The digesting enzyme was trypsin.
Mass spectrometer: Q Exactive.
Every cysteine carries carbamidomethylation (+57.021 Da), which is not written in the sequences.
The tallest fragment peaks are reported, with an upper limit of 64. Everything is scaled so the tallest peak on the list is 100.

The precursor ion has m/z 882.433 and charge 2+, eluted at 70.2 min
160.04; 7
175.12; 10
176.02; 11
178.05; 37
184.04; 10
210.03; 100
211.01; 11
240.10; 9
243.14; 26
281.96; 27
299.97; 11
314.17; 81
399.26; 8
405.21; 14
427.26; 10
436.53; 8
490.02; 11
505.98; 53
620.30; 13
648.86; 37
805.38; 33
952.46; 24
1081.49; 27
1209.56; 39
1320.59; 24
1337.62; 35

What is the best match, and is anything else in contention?
* LEAIQQEFNASQSGNK	0.99

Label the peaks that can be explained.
{"405.21": "y4", "620.30": "y6", "805.38": "y8", "952.46": "y9", "1081.49": "y10", "1209.56": "y11", "1337.62": "y12", "243.14": "b2", "314.17": "b3", "427.26": "b4", "1320.59": "y12-17", "399.26": "a4"}